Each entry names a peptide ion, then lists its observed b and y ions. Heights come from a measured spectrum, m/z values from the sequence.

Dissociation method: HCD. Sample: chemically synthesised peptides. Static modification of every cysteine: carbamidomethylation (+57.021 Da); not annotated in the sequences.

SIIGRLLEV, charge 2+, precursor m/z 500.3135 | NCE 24
118.086	9	y1+
201.123	39	b2+
247.129	6	y2+
314.207	5	b3+
360.213	1	y3+
377.253	1	b7++
400.255	26	y7++
441.774	6	b8++
456.797	2	y8++
527.330	2	b5+
629.398	2	y5+
640.414	4	b6+
686.420	34	y6+
753.498	24	b7+
799.504	100	y7+
882.541	19	b8+

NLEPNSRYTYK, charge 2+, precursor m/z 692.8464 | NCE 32
147.113	9	y1+
228.134	47	b2+
310.176	7	y2+
357.177	26	b3+
411.224	2	y3+
466.235	1	y7++
514.762	35	y8++
538.262	1	b9++
574.287	2	y4+
579.283	9	y9++
635.825	5	y10++
730.388	1	y5+
811.406	1	b7+
817.420	3	y6+
931.463	4	y7+
974.469	1	b8+
1028.516	100	y8+
1075.517	5	b9+
1157.559	23	y9+
1238.580	3	b10+

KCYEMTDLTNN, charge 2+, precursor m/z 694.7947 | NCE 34
133.061	89	y1+
247.104	74	y2+
289.133	16	b2+
348.151	18	y3+
407.167	3	b6++
452.196	11	b3+
464.681	3	b7++
521.223	2	b8++
571.746	8	b9++
581.239	28	b4+
677.310	4	y6+
712.279	31	b5+
813.327	18	b6+
928.354	100	b7+
1041.438	27	b8+
1142.486	10	b9+
1256.529	4	b10+

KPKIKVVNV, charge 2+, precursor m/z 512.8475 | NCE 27
118.086	6	y1+
226.155	37	b2+
232.129	57	y2+
331.198	9	y3+
354.250	5	b3+
397.287	20	b7++
400.274	6	y7++
448.800	69	y8++
454.308	62	b8++
467.334	10	b4+
558.361	11	y5+
595.429	6	b5+
671.445	20	y6+
694.497	23	b6+
793.566	79	b7+
799.540	53	y7+
896.593	100	y8+

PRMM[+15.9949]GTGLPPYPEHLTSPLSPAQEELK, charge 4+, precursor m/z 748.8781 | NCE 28
147.113	2	y1+
260.197	2	y2+
345.657	1	b6++
374.167	3	b7++
385.202	1	b3+
389.239	1	y3+
407.719	8	y7++
430.710	4	b8++
451.235	3	y8++
479.236	5	b9++
518.282	1	y4+
527.762	1	b10++
556.303	5	y10++
589.258	1	b5+
599.819	2	y11++
646.341	2	y5+
660.322	3	b18+++
711.700	11	y19+++
717.378	3	y6+
722.342	1	b13++
747.328	11	b7+
749.395	100	y20+++
775.415	1	y14++
814.430	13	y7+
860.412	30	b8+
888.462	5	y16++
897.937	1	b16++
901.463	8	y8+
941.453	1	b17++
957.464	1	b9+
969.994	1	y17++
1014.547	2	y9+
1018.520	10	y18++
1046.521	1	b19++
1067.047	14	y19++
1090.037	1	b20++
1111.599	4	y10+
1198.631	2	y11+
1299.679	1	y12+

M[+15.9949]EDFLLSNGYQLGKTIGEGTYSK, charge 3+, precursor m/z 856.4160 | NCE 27
147.113	10	y1+
234.145	8	y2+
277.085	25	b2+
392.112	37	b3+
539.181	23	b4+
652.265	16	b5+
741.341	17	y7+
765.349	12	b6+
801.412	21	y15++
854.425	13	y8+
857.411	100	b15++
858.434	24	y16++
901.950	88	y17++
955.473	11	y9+
958.492	85	y18++
1015.034	43	y19++
1088.568	26	y20++
1140.589	16	y11+
1146.081	29	y21++
1210.603	10	y22++

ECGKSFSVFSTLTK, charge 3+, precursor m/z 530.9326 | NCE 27
147.113	4	y1+
248.160	9	y2+
275.166	2	y5++
290.081	4	b2+
348.700	22	y6++
355.152	1	b6++
361.245	6	y3+
398.234	3	y7++
398.668	1	b7++
441.750	1	y8++
448.203	2	b8++
462.292	13	y4+
475.197	1	b4+
549.324	60	y5+
562.229	1	b5+
622.848	1	y11++
651.359	14	y12++
696.393	100	y6+
709.297	2	b6+
731.374	7	y13++
795.461	14	y7+
796.329	6	b7+
882.493	8	y8+
895.398	4	b8+
1029.562	1	y9+
1116.594	2	y10+

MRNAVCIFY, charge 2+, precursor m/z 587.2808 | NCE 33
182.081	51	y1+
286.652	2	b5++
288.149	3	b2+
329.150	55	y2+
366.668	14	b6++
473.229	10	b4+
572.297	38	b5+
602.264	2	y4+
732.328	88	b6+
845.412	100	b7+
992.480	31	b8+
1042.514	3	y8+

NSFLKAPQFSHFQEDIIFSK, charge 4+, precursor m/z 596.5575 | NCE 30
147.113	26	y1+
202.082	41	b2+
234.145	42	y2+
349.151	15	b3+
381.213	60	y3+
443.743	5	b8++
462.235	5	b4+
494.297	38	y4+
511.593	8	b13+++
563.793	5	y9++
574.954	27	y14+++
607.381	16	y5+
632.322	11	y10++
641.332	43	y16+++
661.367	13	b6+
675.838	15	y11++
679.026	44	y17+++
728.049	49	y18+++
749.372	35	y12++
757.060	40	y19+++
813.402	8	y13++
851.451	21	y7+
861.928	100	y14++
888.921	17	b15++
897.446	70	y15++
961.494	24	y16++
979.509	20	y8+
1126.578	11	y9+

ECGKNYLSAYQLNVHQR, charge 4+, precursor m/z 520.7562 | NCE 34
175.119	46	y1+
270.156	5	y4++
290.081	11	b2+
303.178	36	y2+
383.720	13	y6++
440.236	69	y3+
447.749	20	y7++
529.281	57	y8++
539.305	53	y4+
564.799	23	y9++
608.315	64	y10++
653.348	96	y5+
752.303	18	b6+
766.432	100	y6+
894.490	38	y7+
1057.554	13	y8+

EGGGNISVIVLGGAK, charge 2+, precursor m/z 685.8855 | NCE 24
147.113	2	y1+
187.071	2	b2+
218.150	2	y2+
244.093	2	b3+
275.171	4	y3+
301.114	2	b4+
332.193	21	y4+
415.157	9	b5+
445.277	20	y5+
478.811	1	y10++
528.241	15	b6+
535.832	1	y11++
544.345	23	y6+
564.343	1	y12++
592.854	1	y13++
615.273	3	b7+
621.364	2	y14++
657.429	39	y7+
714.342	2	b8+
756.498	24	y8+
827.426	2	b9+
843.530	100	y9+
926.494	2	b10+
956.614	17	y10+
1039.578	1	b11+
1070.657	4	y11+
1096.600	1	b12+
1127.678	2	y12+
1184.700	2	y13+
1224.658	1	b14+
1241.721	1	y14+